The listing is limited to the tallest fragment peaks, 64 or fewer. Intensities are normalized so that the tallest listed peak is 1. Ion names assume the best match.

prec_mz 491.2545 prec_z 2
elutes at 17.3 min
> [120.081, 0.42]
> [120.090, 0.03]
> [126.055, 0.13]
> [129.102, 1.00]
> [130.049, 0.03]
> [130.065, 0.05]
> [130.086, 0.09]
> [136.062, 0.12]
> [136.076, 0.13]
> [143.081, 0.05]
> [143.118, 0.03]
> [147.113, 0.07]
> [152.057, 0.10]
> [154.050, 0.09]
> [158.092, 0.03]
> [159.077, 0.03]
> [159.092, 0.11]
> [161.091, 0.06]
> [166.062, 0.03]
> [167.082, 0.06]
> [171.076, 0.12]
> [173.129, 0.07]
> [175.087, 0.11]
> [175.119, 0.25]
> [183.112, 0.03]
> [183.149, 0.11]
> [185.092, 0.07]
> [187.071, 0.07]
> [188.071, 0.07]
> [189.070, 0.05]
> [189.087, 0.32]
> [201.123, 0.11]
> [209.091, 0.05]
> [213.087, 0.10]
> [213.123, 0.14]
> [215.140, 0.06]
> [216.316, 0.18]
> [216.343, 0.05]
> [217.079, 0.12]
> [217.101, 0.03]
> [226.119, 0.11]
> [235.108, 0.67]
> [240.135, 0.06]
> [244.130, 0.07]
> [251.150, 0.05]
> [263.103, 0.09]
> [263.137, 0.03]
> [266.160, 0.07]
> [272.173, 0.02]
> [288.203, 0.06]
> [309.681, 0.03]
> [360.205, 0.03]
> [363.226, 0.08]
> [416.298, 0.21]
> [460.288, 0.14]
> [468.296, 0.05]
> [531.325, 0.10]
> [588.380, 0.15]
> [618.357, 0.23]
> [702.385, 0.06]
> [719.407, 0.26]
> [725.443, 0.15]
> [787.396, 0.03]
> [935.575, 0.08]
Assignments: 175.119: y1; 288.203: y2; 416.298: y3; 531.325: y4; 618.357: y5; 309.681: y5^2; 719.407: y6; 360.205: y6^2; 263.103: b2; 158.092: y1-NH3; 702.385: y6-NH3; 235.108: a2; 120.081: imm F
Matches:
#1 DFTSDKLR (prob. 99%)
PTMs: none | Molecular formula: C42H68N12O15 | Precursor error: +1.8 ppm | Matched intensity: 32% | Bonds covered: 6 of 7 | From protein: Small ribosomal subunit protein eS1 (RPS1, A0A177DKQ3) | Observed mass: 980.494 Da | Stretches of unproven order: D1-F2

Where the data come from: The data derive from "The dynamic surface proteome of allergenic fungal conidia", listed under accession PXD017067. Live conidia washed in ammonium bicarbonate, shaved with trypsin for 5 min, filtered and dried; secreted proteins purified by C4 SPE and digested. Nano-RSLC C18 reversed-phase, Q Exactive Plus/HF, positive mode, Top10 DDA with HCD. Sample details: organism: Alternaria alternata; material: resting conidia. The protease used was trypsin.